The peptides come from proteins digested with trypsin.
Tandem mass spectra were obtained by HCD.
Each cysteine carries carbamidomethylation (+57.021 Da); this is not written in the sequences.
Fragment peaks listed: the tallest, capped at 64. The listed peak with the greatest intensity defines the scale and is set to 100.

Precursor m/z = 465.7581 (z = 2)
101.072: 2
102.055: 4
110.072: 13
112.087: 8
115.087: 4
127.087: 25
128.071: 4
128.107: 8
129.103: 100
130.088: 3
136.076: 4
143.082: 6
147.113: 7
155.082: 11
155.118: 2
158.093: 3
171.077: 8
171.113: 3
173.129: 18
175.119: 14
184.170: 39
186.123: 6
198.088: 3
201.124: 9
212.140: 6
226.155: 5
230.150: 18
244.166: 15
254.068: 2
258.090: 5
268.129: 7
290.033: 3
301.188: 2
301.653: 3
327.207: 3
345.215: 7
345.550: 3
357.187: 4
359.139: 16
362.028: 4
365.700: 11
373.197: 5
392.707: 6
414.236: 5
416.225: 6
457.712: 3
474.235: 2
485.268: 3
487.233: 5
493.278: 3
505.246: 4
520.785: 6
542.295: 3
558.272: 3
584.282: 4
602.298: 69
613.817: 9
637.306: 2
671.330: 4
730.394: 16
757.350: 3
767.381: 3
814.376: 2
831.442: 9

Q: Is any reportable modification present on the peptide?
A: Modifications to report: none.

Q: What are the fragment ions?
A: 129.10 (y1-H2O) | 130.09 (y1-NH3) | 147.11 (y1) | 173.13 (a2) | 201.12 (b2) | 226.16 (y2-H2O) | 244.17 (y2) | 301.65 (y5 2+) | 327.21 (y3-H2O) | 345.22 (y3) | 357.19 (y6-NH3 2+) | 359.14 (internal PCT) | 365.70 (y6 2+) | 392.71 (b7 2+) | 416.23 (y7 2+) | 487.23 (y4-H2O) | 505.25 (y4) | 584.28 (y5-H2O) | 602.30 (y5) | 730.39 (y6) | 767.38 (b7-NH3) | 831.44 (y7)

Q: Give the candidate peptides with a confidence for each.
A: VTKPCTPK
P(correct): 99%